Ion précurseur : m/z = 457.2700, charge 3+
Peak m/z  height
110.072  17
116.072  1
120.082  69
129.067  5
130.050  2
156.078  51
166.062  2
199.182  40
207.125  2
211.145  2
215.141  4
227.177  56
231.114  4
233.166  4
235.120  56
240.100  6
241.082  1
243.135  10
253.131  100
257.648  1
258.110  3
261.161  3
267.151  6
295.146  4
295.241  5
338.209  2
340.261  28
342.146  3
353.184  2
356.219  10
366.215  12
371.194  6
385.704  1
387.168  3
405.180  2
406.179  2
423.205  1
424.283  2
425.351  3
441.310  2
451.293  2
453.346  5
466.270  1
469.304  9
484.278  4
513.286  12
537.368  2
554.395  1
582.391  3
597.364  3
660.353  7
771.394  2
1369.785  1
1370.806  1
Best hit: ILLLEQFFLPH
Certainty: 99%
Modifications: none
Molecular formula: C69H104N14O15
Monoisotopic mass: 1368.7806 Da
Precursor mass error: +5.5 ppm
Share of listed intensity explained: 92%
Protein match: Peroxisomal sarcosine oxidase (PIPOX, Q9P0Z9)
Protein positions: 33-43
Organism: Homo sapiens
Residues the ladder does not order: none
Explained peaks:
110.072  imm H
120.082  imm F
156.078  y1+
199.182  a2+
211.145  int(LP)
215.141  int(LE-CO)
227.177  b2+
233.166  int(FL-CO)
235.120  y2-H2O+
240.100  int(EQ-H2O)
243.135  int(LE)
253.131  y2+
258.110  int(EQ)
261.161  int(FL)
267.151  int(FF-CO)
295.146  int(FF)
338.209  int(LLE-H2O)
340.261  b3+
353.184  int(LEQ-H2O)
356.219  int(LLE)
366.215  y3+
371.194  int(LEQ)
387.168  int(EQF-H2O)
405.180  int(EQF)
423.205  int(QFF)
425.351  a4+
453.346  b4+
469.304  int(LLLE)
484.278  int(LLEQ)
513.286  y4+
554.395  a5+
582.391  b5+
660.353  y5+
771.394  y6-NH3+

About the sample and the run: The sample analysed here came from Homo sapiens. These are HCD spectra.